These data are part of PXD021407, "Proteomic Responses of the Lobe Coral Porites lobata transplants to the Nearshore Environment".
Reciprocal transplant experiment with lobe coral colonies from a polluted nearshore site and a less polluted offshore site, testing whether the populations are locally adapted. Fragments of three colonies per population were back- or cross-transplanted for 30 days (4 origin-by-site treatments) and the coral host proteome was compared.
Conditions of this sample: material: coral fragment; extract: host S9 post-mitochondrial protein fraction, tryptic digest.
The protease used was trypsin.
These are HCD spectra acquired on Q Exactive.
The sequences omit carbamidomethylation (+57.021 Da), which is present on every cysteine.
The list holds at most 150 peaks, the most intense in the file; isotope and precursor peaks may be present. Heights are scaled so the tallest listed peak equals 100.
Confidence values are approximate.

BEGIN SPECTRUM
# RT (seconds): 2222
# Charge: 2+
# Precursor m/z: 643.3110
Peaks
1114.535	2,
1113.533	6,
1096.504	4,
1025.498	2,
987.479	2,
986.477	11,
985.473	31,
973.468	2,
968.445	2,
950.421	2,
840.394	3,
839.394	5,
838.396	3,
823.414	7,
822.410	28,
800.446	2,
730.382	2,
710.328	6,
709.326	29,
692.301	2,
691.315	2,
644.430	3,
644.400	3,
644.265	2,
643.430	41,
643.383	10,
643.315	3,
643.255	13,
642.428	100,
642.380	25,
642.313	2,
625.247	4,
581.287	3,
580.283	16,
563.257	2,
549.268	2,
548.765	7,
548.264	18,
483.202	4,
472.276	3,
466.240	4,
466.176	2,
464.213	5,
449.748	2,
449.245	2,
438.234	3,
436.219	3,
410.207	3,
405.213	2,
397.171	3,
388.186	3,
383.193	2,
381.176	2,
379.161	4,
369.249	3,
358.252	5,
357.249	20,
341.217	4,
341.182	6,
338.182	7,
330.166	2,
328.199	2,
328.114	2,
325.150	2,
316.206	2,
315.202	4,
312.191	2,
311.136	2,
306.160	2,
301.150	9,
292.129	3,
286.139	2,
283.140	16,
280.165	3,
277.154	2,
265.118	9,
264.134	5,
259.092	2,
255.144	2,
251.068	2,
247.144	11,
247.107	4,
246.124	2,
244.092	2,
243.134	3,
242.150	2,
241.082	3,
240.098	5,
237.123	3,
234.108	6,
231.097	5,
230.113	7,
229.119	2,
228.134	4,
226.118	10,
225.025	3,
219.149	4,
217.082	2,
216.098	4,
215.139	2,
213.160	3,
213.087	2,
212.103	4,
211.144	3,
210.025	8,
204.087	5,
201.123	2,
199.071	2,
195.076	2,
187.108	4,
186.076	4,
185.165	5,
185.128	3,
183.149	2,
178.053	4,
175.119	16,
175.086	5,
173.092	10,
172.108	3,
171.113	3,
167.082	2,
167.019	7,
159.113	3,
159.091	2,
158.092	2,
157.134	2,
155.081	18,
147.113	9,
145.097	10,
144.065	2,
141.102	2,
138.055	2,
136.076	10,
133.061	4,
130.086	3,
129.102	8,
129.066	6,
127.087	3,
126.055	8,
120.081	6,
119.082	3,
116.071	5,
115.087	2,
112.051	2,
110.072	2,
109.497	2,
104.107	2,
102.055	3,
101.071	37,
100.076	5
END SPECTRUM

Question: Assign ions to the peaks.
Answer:
175.119	y1 +R
338.182	y2 +Y
466.240	y3 +Q
580.283	y4 +N
709.326	y5 +E
822.410	y6 +L
985.473	y7 +Y
1113.533	y8 +Q
173.092	b2 +AT
301.150	b3 +Q
464.213	b4 +Y
158.092	y1-NH3
563.257	y4-NH3
691.315	y5-H2O
692.301	y5-NH3
968.445	y7-NH3
1096.504	y8-NH3
548.264	y8-H2O^2+
155.081	b2-H2O
283.140	b3-H2O
145.097	a2
436.219	a4
643.315	parent^2+
405.213	int QYL
101.071	immonium Q
102.055	immonium E
136.076	immonium Y
548.765	y8-H2O^2+ isotope
549.268	y8-H2O^2+ 2nd isotope
581.287	y4 isotope
710.328	y5 isotope
823.414	y6 isotope
986.477	y7 isotope
987.479	y7 2nd isotope
1114.535	y8 isotope

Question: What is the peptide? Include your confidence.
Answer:
- ATQYLENQYR - 0.99

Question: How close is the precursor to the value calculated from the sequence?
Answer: The deviation from the calculated m/z of 643.3122 is -1.9 ppm.

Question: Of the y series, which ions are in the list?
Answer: y1, y2, y3, y4, y5, y6, y7 and y8.